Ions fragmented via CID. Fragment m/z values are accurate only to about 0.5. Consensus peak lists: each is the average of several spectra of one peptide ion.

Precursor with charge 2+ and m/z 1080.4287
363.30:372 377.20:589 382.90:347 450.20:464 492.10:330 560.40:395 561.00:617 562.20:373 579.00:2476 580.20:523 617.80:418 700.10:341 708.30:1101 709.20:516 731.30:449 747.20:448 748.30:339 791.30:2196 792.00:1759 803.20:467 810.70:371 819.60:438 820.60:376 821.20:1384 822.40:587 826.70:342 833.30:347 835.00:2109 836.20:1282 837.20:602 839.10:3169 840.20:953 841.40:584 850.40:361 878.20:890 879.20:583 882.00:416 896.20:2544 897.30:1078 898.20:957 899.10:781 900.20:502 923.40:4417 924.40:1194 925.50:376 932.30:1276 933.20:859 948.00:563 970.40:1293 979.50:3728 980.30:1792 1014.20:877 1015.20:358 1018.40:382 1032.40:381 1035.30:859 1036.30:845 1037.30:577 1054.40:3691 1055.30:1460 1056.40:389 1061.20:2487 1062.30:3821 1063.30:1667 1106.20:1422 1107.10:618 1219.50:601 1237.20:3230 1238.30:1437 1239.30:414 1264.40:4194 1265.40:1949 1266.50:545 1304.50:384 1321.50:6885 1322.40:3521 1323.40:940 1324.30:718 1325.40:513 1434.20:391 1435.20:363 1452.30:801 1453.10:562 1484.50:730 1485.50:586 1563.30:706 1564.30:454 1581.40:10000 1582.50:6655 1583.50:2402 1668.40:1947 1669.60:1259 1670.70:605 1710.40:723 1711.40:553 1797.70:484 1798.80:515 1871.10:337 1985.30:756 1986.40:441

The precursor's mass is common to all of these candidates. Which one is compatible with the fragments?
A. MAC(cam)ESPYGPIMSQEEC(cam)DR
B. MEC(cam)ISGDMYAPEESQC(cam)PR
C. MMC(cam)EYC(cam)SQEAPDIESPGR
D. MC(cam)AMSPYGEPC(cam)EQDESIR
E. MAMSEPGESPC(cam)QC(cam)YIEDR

(A)
Ion matches (b and y): 28 for A, 4 for B, 3 for C, 9 for D and 5 for E.

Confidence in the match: 99%
Ions assigned: 492.10 (b4) | 579.00 (b5 or y4) | 708.30 (y5) | 709.20 (y5 isotope) | 791.30 (y13^2+) | 821.20 (b7-H2O) | 835.00 (y14^2+) | 839.10 (b7) | 840.20 (b7 isotope) | 878.20 (b8-H2O) | 879.20 (b8-H2O isotope) | 896.20 (b8) | 897.30 (b8 isotope) | 923.40 (y7) | 924.40 (y7 isotope) | 970.40 (y16-H2O^2+) | 979.50 (y16^2+) | 1054.40 (y8) | 1055.30 (y8 isotope) | 1106.20 (b10) | 1107.10 (b10 isotope) | 1219.50 (b11-H2O) | 1237.20 (b11) | 1238.30 (b11 isotope) | 1264.40 (y10) | 1265.40 (y10 isotope) | 1321.50 (y11) | 1322.40 (y11 isotope) | 1452.30 (b13) | 1484.50 (y12) | 1485.50 (y12 isotope) | 1581.40 (y13 or b14) | 1668.40 (y14) | 1669.60 (y14 isotope) | 1710.40 (b15) | 1711.40 (b15 isotope) | 1797.70 (y15) | 1798.80 (y15 isotope)